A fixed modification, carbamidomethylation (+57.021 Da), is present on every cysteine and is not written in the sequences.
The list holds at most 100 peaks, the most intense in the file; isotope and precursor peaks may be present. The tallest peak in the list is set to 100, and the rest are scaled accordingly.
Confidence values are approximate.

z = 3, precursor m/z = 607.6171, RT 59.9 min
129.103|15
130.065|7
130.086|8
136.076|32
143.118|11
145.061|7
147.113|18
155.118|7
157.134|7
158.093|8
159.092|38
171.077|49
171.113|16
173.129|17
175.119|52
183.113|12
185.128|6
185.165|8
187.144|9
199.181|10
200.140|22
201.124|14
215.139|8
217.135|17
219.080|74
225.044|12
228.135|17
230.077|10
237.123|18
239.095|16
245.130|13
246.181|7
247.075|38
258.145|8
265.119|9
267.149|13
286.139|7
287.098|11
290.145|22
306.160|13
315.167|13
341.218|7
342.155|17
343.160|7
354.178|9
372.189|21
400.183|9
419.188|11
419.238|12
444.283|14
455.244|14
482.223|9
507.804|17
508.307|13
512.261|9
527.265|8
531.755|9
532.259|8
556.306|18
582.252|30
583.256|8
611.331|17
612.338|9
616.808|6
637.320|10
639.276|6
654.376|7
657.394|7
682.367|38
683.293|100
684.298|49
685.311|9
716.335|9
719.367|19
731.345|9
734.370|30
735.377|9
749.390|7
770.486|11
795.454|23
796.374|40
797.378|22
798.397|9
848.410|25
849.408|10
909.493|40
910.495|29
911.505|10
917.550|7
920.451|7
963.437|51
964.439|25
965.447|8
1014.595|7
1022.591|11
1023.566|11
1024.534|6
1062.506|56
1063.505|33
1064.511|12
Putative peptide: DMLGGN[Deamidated]GIVDEYHIMR (prob. 95%)
Molecular formula: C77H121N21O26S2
Monoisotopic mass: 1819.8233 Da
Mass error: +3.4 ppm
Share of listed intensity explained: 33%
Bond coverage: 10 of 15
Neutral mass: 1819.829 Da
Order taken from the database: D1-M2, G4-N6, G7-I8, H13-I14
Identified fragments:
y1: 175.12
y2: 306.16
y4: 556.31
y5: 719.37
y6: 848.41
y7: 963.44
y7^2+: 482.22
y8: 1062.51
y8^2+: 531.76
y10^2+: 616.81
y13^2+: 731.35
b2: 247.08
y1-NH3: 158.09
a2: 219.08
internal-LGG: 228.14
internal-GGN[Deamidated]: 230.08
internal-N[Deamidated]GI: 286.14
internal-GGN[Deamidated]G: 287.10
internal-LGGN[Deamidated]: 343.16
Y immonium: 136.08
y8^2+ isotope: 532.26
y6 isotope: 849.41
y7 isotope: 964.44
y7 2nd isotope: 965.45
y8 isotope: 1063.51
y8 2nd isotope: 1064.51

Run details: Proteins were subjected to digestion with trypsin. Fragmented using HCD.